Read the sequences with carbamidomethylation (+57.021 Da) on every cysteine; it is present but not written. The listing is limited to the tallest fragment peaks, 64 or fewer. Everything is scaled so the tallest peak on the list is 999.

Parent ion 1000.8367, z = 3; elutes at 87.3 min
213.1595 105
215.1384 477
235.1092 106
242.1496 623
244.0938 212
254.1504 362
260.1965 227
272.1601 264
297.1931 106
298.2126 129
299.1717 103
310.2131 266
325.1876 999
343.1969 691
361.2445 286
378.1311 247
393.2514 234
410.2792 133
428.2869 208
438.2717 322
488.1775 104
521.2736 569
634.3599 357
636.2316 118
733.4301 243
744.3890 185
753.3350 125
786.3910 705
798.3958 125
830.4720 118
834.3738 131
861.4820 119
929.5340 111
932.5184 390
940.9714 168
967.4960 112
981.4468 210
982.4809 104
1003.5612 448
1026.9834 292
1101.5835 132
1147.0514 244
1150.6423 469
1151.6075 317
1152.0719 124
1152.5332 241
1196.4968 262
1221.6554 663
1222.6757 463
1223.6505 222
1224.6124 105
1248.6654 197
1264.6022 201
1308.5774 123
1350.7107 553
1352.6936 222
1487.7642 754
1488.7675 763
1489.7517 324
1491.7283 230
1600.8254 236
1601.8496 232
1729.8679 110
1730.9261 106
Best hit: AGLTLQDFDFYELHEAFAAQVLCTLK
Confidence: 0.80
Alternative assignments: AGLTLQDFDFYEIHEAFAAQVLCTLK [0.20]
The sequence fits with Ile and with Leu.
Observed mass: 2999.488 Da
Annotation (best match): int(VL) (213.16) | int(LT) (215.14) | b3 (242.15) | int(QD) (244.09) | int(GLT-H2O) (254.15) | y2 (260.20) | int(GLT) (272.16) | int(AQV) (299.17) | b4-H2O (325.19) | b4 (343.20) | y3 (361.24) | int(DFD) (378.13) | b5-H2O (438.27) | y4 (521.27) | y5 (634.36) | y6 (733.43) | y13 2+ (744.39) | y7 (861.48) | y8 (932.52) | y9 (1003.56) | y10 (1150.64) | y11 (1221.66) | y21-NH3 2+ (1264.60) | y12 (1350.71) | y13 (1487.76) | y13 iso1 (1488.77) | y14 (1600.83) | y15 (1729.87)

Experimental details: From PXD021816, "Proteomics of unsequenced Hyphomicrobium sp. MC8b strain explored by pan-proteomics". The sample material stems from Hyphomicrobium sp. MC8b. Sample details: strain: MC8b; material: cells; medium: mineral minimal medium; time: exponential phase; genome: PRJEB40967. Digestion was done with trypsin. Analysis was carried out on Q Exactive HF.